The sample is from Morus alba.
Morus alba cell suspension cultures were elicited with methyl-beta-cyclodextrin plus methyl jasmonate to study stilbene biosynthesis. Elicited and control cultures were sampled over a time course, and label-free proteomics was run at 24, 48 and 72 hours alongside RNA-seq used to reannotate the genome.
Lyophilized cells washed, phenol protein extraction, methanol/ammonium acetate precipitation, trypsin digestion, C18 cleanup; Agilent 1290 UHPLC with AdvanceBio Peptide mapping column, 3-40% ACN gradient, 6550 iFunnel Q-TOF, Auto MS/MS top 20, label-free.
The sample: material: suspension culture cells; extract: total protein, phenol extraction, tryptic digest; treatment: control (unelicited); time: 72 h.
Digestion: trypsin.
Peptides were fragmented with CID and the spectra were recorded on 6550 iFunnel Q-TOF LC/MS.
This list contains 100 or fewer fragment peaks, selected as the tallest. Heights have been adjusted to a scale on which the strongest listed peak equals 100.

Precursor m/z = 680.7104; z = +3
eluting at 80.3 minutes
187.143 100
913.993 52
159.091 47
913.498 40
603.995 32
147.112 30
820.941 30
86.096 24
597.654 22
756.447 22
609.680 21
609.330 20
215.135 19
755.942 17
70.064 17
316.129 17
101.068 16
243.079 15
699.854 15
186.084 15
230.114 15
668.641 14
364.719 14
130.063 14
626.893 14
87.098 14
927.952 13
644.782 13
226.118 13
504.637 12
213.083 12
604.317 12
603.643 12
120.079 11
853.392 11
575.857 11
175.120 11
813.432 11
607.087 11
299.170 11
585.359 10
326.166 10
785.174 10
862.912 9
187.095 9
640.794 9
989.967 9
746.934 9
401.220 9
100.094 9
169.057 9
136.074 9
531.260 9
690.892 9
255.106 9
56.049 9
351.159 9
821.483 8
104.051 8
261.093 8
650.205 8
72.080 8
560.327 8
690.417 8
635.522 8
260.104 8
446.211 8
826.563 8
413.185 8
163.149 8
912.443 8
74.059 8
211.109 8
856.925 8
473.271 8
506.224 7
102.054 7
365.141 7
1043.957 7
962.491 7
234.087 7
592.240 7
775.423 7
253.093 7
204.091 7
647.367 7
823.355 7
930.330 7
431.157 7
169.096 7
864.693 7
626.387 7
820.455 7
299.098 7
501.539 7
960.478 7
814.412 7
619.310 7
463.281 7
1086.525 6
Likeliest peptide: TLWEMQTPQVIKPDLLK, 99%
Modifications: none | Elemental formula: C94H154N22O26S | Calculated mass: 2039.1125 Da | Mass error: -1.5 ppm | Intensity explained: 36% | Bond coverage: 9 of 16 | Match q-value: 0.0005 | Neutral mass: 2039.109 Da | Order taken from the database: T1-L2, P8-K12, P13-D14
Fragment annotation:
70.06	immonium P
72.08	immonium V
74.06	y1^2
86.10	immonium L/I
102.05	immonium E
104.05	immonium M
147.11	y1
159.09	immonium W
187.14	y3^2
401.22	b3
575.86	y10^2
585.36	y5
609.33	y15^3
626.39	y11^2
690.42	y12^2
746.93	y13-H2O^2
755.94	y13^2
756.45	y13^2 isotope
820.46	y14^2
913.50	y15^2
913.99	y15^2 isotope